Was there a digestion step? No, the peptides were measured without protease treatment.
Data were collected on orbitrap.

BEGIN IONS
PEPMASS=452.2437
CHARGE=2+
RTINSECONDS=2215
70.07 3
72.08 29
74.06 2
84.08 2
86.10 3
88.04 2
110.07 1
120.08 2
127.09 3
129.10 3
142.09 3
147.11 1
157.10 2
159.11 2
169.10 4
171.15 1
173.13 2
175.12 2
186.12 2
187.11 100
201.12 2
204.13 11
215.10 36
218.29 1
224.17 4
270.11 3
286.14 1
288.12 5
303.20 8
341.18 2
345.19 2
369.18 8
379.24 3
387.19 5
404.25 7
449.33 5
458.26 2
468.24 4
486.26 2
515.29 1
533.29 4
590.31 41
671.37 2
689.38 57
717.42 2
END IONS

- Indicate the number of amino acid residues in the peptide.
  Its length is 9 residues.

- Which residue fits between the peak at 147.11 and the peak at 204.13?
  The spacing of 57.02 matches glycine (G), whose residue mass is 57.02.

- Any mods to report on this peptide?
  No.

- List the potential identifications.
  DVVGETVGK
Est. probability: 99%

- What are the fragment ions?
  147.11 is y1, 204.13 is y2, 303.20 is y3, 404.25 is y4, 533.29 is y5, 590.31 is y6, 689.38 is y7, 345.19 is y7++, 215.10 is b2, 129.10 is y1-H2O, 186.12 is y2-H2O, 515.29 is y5-H2O, 671.37 is y7-H2O, 88.04 is a1, 187.11 is a2, 157.10 is internal-VG, 173.13 is internal-TV-CO, 201.12 is internal-TV, 270.11 is internal-GET-H2O, 286.14 is internal-VGE, 288.12 is internal-GET, 387.19 is internal-VGET, 72.08 is imm. V, 74.06 is imm. T, 84.08 is imm. K-NH3

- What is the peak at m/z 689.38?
  That's y7 at m/z 689.38, in other words the last 7 residues (VGETVGK), charge 1+.